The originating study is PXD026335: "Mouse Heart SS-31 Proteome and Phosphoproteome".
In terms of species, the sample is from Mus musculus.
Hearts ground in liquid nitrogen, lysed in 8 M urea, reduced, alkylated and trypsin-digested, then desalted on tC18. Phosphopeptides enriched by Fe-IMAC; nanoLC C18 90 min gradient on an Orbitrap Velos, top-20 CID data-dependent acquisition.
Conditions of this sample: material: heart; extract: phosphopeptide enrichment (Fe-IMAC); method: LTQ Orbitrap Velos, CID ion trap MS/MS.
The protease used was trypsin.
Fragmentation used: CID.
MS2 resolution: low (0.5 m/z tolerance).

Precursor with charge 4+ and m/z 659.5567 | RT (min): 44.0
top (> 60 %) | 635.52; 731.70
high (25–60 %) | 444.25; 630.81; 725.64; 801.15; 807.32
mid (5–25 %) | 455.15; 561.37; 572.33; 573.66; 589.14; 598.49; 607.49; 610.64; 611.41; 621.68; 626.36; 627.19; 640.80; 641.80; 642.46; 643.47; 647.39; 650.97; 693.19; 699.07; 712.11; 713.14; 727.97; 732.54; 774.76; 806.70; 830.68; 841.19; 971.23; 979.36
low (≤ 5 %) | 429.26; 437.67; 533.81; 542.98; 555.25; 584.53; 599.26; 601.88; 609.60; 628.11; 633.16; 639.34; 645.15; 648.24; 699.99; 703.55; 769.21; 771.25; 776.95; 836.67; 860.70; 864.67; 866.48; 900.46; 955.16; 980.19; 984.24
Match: ASREPHTEASFPLQESES[Phospho]PKEAK
Match probability: 0.75
Lower-ranked matches: ASREPHTEASFPLQES[Phospho]ESPKEAK, 0.20
Protein: Syncoilin (Sync, Q9EPM5)
Position in protein: 15-37
Protein's organism: Mus musculus
Measured neutral mass: 2634.198 Da
Annotated peaks (first sequence):
444.25  b4
572.33  y5
598.49  b11-H2O 2+
607.49  b11 2+
635.52  parent-H3PO4 4+
699.07  y18 3+ or y19-H3PO4 3+
712.11  y12 2+
731.70  y19 3+
830.68  b22 3+